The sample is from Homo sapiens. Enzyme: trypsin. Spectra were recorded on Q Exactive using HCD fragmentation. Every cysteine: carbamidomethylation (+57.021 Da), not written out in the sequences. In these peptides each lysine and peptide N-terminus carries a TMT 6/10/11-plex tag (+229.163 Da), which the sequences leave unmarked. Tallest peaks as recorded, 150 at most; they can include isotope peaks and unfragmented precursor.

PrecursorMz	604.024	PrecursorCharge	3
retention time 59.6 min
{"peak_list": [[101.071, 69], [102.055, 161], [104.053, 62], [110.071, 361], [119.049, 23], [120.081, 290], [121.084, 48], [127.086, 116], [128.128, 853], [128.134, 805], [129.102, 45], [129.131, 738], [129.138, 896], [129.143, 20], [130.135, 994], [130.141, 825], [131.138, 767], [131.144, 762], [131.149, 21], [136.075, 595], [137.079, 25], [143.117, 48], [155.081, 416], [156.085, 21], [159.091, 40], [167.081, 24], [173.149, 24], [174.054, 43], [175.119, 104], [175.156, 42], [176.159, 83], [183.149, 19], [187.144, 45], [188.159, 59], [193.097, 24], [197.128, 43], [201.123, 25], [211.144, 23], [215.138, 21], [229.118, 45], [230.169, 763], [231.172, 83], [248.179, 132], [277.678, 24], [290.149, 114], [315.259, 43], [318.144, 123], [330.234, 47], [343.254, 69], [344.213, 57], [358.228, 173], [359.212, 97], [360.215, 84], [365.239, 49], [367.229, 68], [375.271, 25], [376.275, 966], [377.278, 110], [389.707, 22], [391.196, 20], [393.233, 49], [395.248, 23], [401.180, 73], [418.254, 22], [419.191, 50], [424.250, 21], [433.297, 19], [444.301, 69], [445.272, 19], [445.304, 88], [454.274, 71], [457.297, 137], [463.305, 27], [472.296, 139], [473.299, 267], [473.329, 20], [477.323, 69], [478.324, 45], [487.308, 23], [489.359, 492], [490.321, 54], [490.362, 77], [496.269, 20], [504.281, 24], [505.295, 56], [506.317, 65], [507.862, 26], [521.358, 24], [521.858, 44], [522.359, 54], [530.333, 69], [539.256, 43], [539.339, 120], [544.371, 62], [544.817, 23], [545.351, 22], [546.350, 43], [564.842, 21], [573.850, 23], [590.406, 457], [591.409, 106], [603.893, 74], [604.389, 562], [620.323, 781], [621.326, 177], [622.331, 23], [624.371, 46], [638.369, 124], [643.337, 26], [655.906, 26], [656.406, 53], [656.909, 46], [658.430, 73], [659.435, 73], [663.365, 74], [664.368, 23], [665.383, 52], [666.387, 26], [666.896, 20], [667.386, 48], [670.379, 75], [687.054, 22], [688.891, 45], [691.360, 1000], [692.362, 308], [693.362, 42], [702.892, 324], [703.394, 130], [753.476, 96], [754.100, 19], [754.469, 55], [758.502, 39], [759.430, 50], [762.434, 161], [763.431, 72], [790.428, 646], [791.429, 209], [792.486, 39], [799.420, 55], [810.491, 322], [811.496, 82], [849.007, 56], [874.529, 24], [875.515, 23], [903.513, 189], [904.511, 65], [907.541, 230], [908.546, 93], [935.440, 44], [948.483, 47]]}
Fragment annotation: Q immonium (101.07), F immonium (120.08), F immonium M+1 (121.08), PG-CO internal (127.09), reporter ion (128.13), reporter ion (128.13), reporter ion (129.13), reporter ion (129.14), reporter ion (129.14), reporter ion (130.14), reporter ion (130.14), reporter ion (131.14), reporter ion (131.14), reporter ion (131.15), Y immonium (136.08), Y immonium M+1 (137.08), PG internal (155.08), PG internal M+1 (156.09), LP-CO internal (183.15), TL-CO internal (187.14), TL-H2O internal (197.13), LP internal (211.14), TL internal (215.14), tag ion (230.17), tag ion M+1 (231.17), PGY internal (318.14), a1 (330.23), b1 (358.23), y1 (376.28), y1 M+1 (377.28), PGYT internal (419.19), y6-H2O^2+ (445.27), y6^2+ (454.27), y2 (489.36), y2 M+1 (490.36), b2 (505.30), y3 (590.41), y3 M+1 (591.41), b3 (620.32), b3 M+1 (621.33), b3 M+2 (622.33), a4 (663.37), a4 M+1 (664.37), b4 (691.36), b4 M+1 (692.36), b4 M+2 (693.36), y4 (753.48), a5 (762.43), a5 M+1 (763.43), b5 (790.43), b5 M+1 (791.43), y5-H2O (792.49), y5 (810.49), y5 M+1 (811.50), a6 (875.52), b6 (903.51), b6 M+1 (904.51), y6 (907.54), y6 M+1 (908.55)
Candidate sequences:
  QFDAVLPGYTLK | 0.99
Share of listed intensity explained: 73% | Protein's organism: Homo sapiens | Order not fixed by the main ion series: none